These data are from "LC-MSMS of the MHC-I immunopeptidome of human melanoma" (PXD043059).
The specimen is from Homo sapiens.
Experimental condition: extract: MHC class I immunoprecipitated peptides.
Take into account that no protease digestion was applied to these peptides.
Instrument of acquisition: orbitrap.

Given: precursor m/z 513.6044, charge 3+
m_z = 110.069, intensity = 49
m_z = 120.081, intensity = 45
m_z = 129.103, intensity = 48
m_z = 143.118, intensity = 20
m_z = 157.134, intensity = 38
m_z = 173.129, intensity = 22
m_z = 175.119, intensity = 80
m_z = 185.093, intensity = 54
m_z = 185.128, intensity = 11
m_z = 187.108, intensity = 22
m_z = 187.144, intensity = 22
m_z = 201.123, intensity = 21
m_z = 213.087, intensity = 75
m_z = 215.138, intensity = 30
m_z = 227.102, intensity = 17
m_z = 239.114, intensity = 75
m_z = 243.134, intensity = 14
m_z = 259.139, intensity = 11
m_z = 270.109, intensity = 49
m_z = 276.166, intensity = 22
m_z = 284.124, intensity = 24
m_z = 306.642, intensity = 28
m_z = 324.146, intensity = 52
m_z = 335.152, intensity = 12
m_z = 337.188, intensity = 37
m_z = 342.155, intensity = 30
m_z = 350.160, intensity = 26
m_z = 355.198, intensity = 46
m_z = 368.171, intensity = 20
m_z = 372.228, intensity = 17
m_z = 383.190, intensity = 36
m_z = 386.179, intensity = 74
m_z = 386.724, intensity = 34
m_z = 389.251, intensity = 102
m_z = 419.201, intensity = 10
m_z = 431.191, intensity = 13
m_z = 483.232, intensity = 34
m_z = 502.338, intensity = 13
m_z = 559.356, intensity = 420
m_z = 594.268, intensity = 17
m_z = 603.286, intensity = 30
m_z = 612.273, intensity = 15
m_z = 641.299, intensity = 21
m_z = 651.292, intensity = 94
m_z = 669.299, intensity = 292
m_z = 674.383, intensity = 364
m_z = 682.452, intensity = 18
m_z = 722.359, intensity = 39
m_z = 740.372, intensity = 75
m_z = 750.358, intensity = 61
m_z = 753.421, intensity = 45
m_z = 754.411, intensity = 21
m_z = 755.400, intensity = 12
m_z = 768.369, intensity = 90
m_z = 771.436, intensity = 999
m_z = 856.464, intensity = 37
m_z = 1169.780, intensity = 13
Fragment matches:
- y1 +R, 175.119
- y2 +T, 276.166
- y3 +L, 389.251
- y4 +I, 502.338
- y5 +G, 559.356
- y6 +D, 674.383
- y7 +P, 771.436
- b2 +HT, 239.114
- b3 +F, 386.179
- b4 +P, 483.232
- b5 +E, 612.273
- b5(2+), 306.642
- b6 +G, 669.299
- b6(2+), 335.152
- b7 +V, 768.369
- y2-17, 259.139
- y3-17, 372.228
- y7-18, 753.421
- y7-17, 754.411
- b3-18, 368.171
- b5-18, 594.268
- b6-18, 651.292
- b7-18, 750.358
- a6, 641.299
- a7, 740.372
- internal-PD-28, 185.093
- internal-LT-28, 187.144
- internal-PD, 213.087
- internal-LT, 215.138
- internal-PE, 227.102
- internal-PDG, 270.109
- internal-PEG, 284.124
- internal-PEGV, 383.190
- internal-FPEG, 431.191
- immonium H, 110.069
- immonium F, 120.081
Rank 1: HTFPEGVPDGILTR
Chance of being right: 99%
Alternative assignments: none
Modified residues: none
Chemical formula: C69H107N19O21
Matched intensity: 85%
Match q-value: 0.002
From protein: WD repeat and HMG-box DNA-binding protein 1 (WDHD1, O75717)
Organism: Homo sapiens
Order not fixed by the main ion series: H1-T2